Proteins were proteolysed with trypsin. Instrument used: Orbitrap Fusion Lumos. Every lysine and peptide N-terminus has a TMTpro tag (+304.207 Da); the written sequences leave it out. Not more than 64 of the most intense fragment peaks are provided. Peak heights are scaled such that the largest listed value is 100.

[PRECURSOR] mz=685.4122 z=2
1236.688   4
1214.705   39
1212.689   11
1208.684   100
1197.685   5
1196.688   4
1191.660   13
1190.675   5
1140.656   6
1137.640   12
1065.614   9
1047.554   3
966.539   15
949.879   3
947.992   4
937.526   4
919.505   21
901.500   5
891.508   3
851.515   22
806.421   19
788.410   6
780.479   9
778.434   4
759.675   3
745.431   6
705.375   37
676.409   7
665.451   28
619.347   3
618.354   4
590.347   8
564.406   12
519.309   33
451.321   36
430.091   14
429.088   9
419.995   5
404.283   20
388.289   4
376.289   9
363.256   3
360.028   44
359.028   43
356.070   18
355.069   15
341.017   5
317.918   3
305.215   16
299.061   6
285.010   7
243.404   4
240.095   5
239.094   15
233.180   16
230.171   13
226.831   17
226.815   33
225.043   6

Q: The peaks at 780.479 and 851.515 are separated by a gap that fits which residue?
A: A residue mass of 71.037, that of alanine (A), matches the observed gap of 71.036.

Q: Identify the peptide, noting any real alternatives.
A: VDADTLK (prob. 0.99)

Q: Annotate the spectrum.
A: tag ion (305.215), a1 (376.289), b1 (404.283), y1 (451.321), b2 (519.309), y2 (564.406), b3 (590.347), y3 (665.451), parent-H2O++ (676.409), b4 (705.375), y4 (780.479), b5-H2O (788.410), b5 (806.421), y5 (851.515), a6 (891.508), b6-H2O (901.500), b6 (919.505), y6 (966.539)